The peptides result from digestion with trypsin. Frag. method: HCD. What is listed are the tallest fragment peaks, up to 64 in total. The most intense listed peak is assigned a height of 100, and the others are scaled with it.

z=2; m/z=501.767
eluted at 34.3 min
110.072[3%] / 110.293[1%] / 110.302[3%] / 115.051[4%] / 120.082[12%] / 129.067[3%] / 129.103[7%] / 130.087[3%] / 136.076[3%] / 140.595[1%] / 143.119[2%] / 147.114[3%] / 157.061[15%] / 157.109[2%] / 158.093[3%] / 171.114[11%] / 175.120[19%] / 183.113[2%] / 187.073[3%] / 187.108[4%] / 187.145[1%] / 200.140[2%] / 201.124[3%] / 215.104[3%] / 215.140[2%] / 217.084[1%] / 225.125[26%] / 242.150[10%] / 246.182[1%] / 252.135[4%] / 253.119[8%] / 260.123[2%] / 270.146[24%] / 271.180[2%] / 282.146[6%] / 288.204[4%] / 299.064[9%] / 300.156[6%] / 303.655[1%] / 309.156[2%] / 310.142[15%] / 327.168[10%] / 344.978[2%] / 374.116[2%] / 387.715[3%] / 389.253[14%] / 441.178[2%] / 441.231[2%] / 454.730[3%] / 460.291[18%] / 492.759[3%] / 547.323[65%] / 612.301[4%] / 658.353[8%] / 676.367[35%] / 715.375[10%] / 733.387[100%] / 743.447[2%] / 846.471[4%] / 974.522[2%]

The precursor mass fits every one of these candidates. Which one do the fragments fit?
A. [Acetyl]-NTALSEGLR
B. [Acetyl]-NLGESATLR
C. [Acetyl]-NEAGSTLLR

Choose B, [Acetyl]-NLGESATLR. The counts of b and y ions that match are 4 for A, 11 for B and 4 for C.

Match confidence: 99%
Fragment annotation:
ion	m/z
a1	129.067
internal-LG-CO	143.119
b1	157.061
y1-H2O	157.109
y1-NH3	158.093
internal-LG	171.114
y1	175.120
internal-GE	187.073
internal-TL-CO	187.145
internal-TL	215.140
internal-ES	217.084
a2	242.150
b2-H2O	252.135
b2-NH3	253.119
internal-SAT	260.123
b2	270.146
y2-NH3	271.180
internal-LGE-H2O	282.146
y2	288.204
internal-LGE	300.156
b3-H2O	309.156
b3-NH3	310.142
b3	327.168
y3	389.253
y4	460.291
precursor-H2O²⁺	492.759
y5	547.323
y6-H2O	658.353
y6	676.367
y7-H2O	715.375
y7	733.387
y8	846.471